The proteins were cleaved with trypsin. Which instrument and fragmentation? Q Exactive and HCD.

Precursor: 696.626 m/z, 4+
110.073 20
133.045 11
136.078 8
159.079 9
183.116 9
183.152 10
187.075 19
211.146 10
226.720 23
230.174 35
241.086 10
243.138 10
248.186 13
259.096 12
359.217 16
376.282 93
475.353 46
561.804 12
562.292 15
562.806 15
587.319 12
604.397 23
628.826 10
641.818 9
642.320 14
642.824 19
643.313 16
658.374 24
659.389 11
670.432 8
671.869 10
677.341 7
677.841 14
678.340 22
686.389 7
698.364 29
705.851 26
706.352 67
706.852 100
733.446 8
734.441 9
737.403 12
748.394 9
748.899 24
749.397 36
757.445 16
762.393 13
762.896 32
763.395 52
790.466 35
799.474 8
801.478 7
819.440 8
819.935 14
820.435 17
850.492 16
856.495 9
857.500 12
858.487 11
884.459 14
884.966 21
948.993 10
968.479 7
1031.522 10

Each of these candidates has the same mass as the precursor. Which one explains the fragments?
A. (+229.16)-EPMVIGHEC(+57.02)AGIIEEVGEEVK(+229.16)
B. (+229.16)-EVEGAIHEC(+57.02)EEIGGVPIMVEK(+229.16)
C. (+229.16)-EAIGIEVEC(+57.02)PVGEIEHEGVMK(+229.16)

Choice A ((+229.16)-EPMVIGHEC(+57.02)AGIIEEVGEEVK(+229.16)). b and y ions with a match: 15 for A, 5 for B and 2 for C.

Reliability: 99%
Annotation: 376.282 y1; 475.353 y2; 604.397 y3; 733.446 y4; 790.466 y5; 359.217 b1; 587.319 b3; 686.389 b4; 799.474 b5; 856.495 b6; 561.804 b8++; 641.818 b9++; 677.341 b10++; 705.851 b11++; 762.393 b12++; 110.073 immonium H; 133.045 immonium C(cam); 230.174 tag ion; 642.320 b9++ isotope; 642.824 b9++ 2nd isotope